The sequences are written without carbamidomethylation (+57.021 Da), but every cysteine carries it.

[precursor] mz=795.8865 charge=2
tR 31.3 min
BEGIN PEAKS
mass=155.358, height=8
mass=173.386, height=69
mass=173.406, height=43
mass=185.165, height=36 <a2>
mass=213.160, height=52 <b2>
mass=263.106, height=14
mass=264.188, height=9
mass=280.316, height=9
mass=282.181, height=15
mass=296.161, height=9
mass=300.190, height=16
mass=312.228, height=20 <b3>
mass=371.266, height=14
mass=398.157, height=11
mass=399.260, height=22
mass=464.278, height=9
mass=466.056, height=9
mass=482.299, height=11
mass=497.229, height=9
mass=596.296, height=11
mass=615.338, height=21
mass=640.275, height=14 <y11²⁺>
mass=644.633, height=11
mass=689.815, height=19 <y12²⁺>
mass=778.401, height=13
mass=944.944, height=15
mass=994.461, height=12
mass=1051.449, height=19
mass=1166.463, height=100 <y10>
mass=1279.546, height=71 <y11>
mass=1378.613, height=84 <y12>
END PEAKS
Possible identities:
1) IVVIDN(-17.03)GVEESYDR | 35%

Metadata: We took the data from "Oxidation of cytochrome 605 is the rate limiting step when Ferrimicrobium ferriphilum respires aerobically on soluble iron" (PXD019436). The analysed material came from Ferrimicrobium acidiphilum DSM 19497. Recorded for this sample: run type: fraction series; strain: DSM 19497; material: cells; fraction: basic reverse phase fraction 06. Proteolysis was carried out with trypsin. Tandem mass spectra were obtained on Orbitrap Fusion by means of HCD fragmentation.